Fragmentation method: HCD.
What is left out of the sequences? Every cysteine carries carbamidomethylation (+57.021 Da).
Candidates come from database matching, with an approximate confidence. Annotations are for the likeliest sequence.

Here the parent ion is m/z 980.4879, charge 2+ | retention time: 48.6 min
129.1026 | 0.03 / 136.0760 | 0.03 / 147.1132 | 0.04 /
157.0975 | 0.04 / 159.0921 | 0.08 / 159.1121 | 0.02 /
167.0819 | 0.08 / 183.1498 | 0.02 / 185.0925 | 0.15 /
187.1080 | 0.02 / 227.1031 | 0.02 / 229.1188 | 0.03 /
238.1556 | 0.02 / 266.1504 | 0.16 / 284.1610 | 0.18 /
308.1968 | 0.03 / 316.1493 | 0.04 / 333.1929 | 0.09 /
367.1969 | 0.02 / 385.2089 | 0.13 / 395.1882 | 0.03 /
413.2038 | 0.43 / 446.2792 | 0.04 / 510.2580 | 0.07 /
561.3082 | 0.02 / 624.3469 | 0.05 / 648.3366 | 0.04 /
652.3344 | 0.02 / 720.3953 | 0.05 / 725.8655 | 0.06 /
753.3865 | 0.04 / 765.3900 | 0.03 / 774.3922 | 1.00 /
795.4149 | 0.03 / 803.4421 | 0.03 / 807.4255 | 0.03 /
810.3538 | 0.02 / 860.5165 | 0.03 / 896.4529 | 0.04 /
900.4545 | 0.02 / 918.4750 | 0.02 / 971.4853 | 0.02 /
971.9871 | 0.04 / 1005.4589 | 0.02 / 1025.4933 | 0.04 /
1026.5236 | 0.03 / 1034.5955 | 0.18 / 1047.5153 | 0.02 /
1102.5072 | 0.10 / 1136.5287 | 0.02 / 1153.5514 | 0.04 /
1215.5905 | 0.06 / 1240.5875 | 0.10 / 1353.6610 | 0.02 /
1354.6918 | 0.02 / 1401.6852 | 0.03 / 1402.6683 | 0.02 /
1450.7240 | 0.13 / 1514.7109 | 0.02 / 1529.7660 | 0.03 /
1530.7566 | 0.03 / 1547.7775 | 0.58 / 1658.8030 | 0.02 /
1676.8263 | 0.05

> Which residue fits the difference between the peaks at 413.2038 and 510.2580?
The gap comes to 97.0542. The residue that fits is proline (P), residue mass 97.0528.

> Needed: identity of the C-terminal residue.
The residue is lysine (K).

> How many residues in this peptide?
17 residues.

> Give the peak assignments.
mz,ion
129.1026,y(1)-H2O
147.1132,y(1)
157.0975,a(2)
159.0921,imm W
159.1121,internal SV-CO
167.0819,b(2)-H2O
185.0925,b(2)
187.1080,internal SV
227.1031,internal EP
229.1188,internal VE
266.1504,b(3)-H2O
284.1610,b(3)
308.1968,internal PPL
316.1493,internal SVE
333.1929,y(2)
385.2089,a(4)
413.2038,b(4)
446.2792,y(3)
510.2580,b(5)
561.3082,y(4)
648.3366,y(5)
652.3344,internal PPLSQE
720.3953,b(7)
725.8655,y(12)^2+
765.3900,y(13)-H2O^2+
774.3922,y(13)^2+
807.4255,b(8)
896.4529,y(7)
971.4853,parent-H2O^2+
971.9871,parent-H2O^2+ 13C
1025.4933,y(8)
1136.5287,y(9)-NH3
1153.5514,y(9)
1240.5875,y(10)
1353.6610,y(11)
1450.7240,y(12)
1514.7109,b(14)
1529.7660,y(13)-H2O
1530.7566,y(13)-NH3
1547.7775,y(13)
1658.8030,y(14)-H2O
1676.8263,y(14)

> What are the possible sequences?
PSVEPPLSQETFSDLWK [very strong]

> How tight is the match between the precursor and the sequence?
theoretical_mz=980.4886; error=-0.7 ppm.

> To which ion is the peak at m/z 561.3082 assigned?
What appears at m/z 561.3082 is y(4), namely the last 4 residues (DLWK), charge 1+.

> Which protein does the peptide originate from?
Cellular tumor antigen p53 (TP53, P04637), residues 8 to 24.

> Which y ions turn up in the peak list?
y1, y2, y3, y4, y5, y7, y8, y9, y10, y11, y12, y13 and y14.